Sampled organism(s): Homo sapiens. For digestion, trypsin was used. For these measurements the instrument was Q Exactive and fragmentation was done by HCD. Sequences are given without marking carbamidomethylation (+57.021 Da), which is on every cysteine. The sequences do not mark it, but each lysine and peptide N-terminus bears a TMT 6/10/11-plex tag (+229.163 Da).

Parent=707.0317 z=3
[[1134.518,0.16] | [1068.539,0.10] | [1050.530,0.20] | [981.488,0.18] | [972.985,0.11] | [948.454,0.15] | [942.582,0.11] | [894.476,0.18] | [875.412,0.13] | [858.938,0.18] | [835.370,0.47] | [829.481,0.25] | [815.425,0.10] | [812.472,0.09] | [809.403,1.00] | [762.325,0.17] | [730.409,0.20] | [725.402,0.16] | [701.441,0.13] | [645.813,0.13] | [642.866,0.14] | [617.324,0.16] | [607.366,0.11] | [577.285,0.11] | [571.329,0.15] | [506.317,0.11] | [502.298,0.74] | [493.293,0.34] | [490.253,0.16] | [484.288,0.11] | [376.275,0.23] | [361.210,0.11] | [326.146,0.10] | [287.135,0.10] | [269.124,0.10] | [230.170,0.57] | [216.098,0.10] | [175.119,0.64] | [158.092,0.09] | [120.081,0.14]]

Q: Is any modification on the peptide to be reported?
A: No, there is none to report.

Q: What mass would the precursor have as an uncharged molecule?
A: Applying (m/z − 1.00728) × 3 yields 2118.073 Da.

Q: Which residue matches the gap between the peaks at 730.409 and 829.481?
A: A residue mass of 99.068, that of valine (V), matches the observed gap of 99.072.

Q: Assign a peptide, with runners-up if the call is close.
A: MESEELADRVLDVVER
Confidence in the match: 99%

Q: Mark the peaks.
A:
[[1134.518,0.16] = b8 | [1068.539,0.10] = unassigned | [1050.530,0.20] = unassigned | [981.488,0.18] = unassigned | [972.985,0.11] = b15 2+ | [948.454,0.15] = b6 | [942.582,0.11] = unassigned | [894.476,0.18] = unassigned | [875.412,0.13] = unassigned | [858.938,0.18] = b13 2+ | [835.370,0.47] = b5 | [829.481,0.25] = y7 | [815.425,0.10] = y14 2+ | [812.472,0.09] = unassigned | [809.403,1.00] = b12 2+ | [762.325,0.17] = unassigned | [730.409,0.20] = y6 | [725.402,0.16] = unassigned | [701.441,0.13] = unassigned | [645.813,0.13] = b9 2+ | [642.866,0.14] = y11 2+ | [617.324,0.16] = y5 | [607.366,0.11] = unassigned | [577.285,0.11] = b3 | [571.329,0.15] = unassigned | [506.317,0.11] = unassigned | [502.298,0.74] = y4 | [493.293,0.34] = y8 2+ | [490.253,0.16] = b2 | [484.288,0.11] = y4-H2O | [376.275,0.23] = unassigned | [361.210,0.11] = b1 | [326.146,0.10] = unassigned | [287.135,0.10] = y2-NH3 | [269.124,0.10] = unassigned | [230.170,0.57] = intact tag | [216.098,0.10] = unassigned | [175.119,0.64] = y1 | [158.092,0.09] = y1-NH3 | [120.081,0.14] = unassigned]